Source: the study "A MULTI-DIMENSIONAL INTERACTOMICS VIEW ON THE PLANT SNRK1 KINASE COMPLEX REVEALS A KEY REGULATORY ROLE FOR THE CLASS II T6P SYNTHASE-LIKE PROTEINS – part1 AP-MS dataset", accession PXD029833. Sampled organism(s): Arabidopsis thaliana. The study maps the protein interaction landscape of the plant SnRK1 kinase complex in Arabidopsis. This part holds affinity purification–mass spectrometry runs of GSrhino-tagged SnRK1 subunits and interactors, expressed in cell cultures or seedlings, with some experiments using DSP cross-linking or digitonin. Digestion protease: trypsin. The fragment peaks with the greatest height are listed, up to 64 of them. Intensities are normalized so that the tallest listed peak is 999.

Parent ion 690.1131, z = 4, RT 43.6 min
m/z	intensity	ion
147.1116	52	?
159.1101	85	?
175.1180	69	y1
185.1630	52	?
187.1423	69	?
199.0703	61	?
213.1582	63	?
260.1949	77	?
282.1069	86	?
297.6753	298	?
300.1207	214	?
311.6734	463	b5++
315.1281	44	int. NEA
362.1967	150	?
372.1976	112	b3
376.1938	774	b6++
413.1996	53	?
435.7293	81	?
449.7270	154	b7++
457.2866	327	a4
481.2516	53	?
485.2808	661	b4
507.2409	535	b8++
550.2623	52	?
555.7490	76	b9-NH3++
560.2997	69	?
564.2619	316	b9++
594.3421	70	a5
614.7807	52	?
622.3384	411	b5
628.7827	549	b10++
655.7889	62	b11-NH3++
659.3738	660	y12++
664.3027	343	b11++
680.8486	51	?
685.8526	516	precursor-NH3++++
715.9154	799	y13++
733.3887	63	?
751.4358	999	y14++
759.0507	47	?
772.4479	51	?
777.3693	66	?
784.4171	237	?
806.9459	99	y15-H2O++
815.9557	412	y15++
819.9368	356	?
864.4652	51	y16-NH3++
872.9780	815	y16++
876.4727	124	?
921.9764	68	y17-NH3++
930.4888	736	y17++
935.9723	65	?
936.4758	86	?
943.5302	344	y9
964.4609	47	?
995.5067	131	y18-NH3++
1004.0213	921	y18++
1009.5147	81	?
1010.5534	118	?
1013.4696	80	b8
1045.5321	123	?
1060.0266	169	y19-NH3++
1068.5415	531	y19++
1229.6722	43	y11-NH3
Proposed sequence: RTNLHEFDNEALAFRPILGSMLGR (prob. 0.99)
Modified residues: none; Formula: C121H193N37O35S; Precursor error: +1.9 ppm; Cleavages seen: 12 of 23; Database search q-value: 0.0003; Organism: Arabidopsis thaliana